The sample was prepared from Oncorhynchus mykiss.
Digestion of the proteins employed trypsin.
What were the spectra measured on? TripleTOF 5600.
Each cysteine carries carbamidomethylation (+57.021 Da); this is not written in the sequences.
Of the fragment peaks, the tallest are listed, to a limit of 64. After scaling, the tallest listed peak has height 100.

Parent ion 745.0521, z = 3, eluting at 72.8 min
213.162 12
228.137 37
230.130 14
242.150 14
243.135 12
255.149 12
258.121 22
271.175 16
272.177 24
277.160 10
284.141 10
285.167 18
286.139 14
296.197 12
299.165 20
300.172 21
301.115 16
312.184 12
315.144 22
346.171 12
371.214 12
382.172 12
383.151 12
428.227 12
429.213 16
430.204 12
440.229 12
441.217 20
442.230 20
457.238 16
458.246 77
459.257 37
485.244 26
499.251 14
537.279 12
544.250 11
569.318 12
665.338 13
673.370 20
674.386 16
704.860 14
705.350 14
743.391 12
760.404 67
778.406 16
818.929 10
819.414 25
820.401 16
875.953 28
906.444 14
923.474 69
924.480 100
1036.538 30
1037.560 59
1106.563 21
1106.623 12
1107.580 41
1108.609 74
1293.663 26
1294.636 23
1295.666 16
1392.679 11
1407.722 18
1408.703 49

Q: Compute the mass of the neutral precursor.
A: M = (m/z − 1.00728) × 3 = 2232.134 Da.

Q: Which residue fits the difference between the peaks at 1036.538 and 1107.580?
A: The peaks are 71.042 apart, matching alanine (A) with residue mass 71.037.

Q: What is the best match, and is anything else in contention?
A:
#1 GIGAWLEVNGEAIYSSKPWR 0.99

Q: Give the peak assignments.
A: 228.137 b3, 242.150 int IGA, 271.175 a4, 285.167 y4-NH3(2+), 299.165 b4, 315.144 int GAW, 428.227 int IGAW, 441.217 y3-NH3, 458.246 y3, 485.244 b5, 569.318 y4-NH3, 673.370 y5, 743.391 y6-NH3, 760.404 y6, 906.444 y7-NH3, 923.474 y7, 1036.538 y8, 1107.580 y9, 1293.663 y11, 1407.722 y12

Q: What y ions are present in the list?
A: y3, y5, y6, y7, y8, y9, y11 and y12.

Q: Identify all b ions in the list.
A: b3, b4 and b5.